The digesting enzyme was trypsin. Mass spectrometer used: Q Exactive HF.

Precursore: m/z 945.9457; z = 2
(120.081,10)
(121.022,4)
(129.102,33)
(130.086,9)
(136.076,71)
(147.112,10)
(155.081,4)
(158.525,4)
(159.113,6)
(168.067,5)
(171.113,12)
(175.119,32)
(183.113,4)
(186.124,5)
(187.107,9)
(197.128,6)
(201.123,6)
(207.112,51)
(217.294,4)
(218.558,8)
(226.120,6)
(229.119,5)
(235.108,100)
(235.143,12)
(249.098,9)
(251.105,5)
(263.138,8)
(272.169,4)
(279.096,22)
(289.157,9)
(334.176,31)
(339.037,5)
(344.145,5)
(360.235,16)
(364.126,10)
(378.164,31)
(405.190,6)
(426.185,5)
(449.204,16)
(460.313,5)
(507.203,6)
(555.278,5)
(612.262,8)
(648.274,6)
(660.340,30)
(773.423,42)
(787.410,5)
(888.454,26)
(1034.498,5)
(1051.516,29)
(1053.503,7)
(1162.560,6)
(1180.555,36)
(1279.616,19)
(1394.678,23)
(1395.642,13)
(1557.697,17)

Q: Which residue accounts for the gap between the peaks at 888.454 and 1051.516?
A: Gap 163.062: tyrosine (Y), residue mass 163.063.

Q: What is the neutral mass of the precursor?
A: Result 1889.877 Da; calc: (m/z − 1.00728) × 2.

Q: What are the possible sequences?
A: YAVYDVEYDLGGGEGKR
Estimated confidence: secure, 99%
Alternatives: none in contention

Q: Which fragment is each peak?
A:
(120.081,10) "?"
(121.022,4) "?"
(129.102,33) "?"
(130.086,9) "?"
(136.076,71) "imm Y"
(147.112,10) "?"
(155.081,4) "?"
(158.525,4) "?"
(159.113,6) "?"
(168.067,5) "?"
(171.113,12) "int(AV)"
(175.119,32) "y1"
(183.113,4) "?"
(186.124,5) "int(GK)"
(187.107,9) "?"
(197.128,6) "?"
(201.123,6) "int(VE-CO)"
(207.112,51) "a2"
(217.294,4) "?"
(218.558,8) "?"
(226.120,6) "?"
(229.119,5) "int(VE)"
(235.108,100) "b2"
(235.143,12) "int(VY-CO)"
(249.098,9) "?"
(251.105,5) "int(YD-CO)"
(263.138,8) "int(VY)"
(272.169,4) "?"
(279.096,22) "int(YD)"
(289.157,9) "?"
(334.176,31) "b3"
(339.037,5) "?"
(344.145,5) "int(DVE)"
(360.235,16) "y3"
(364.126,10) "?"
(378.164,31) "int(VYD)"
(405.190,6) "?"
(426.185,5) "?"
(449.204,16) "int(AVYD)"
(460.313,5) "?"
(507.203,6) "?"
(555.278,5) "?"
(612.262,8) "b5"
(648.274,6) "?"
(660.340,30) "y7"
(773.423,42) "y8"
(787.410,5) "?"
(888.454,26) "y9"
(1034.498,5) "y10-NH3"
(1051.516,29) "y10"
(1053.503,7) "?"
(1162.560,6) "y11-H2O"
(1180.555,36) "y11"
(1279.616,19) "y12"
(1394.678,23) "?"
(1395.642,13) "?"
(1557.697,17) "y14"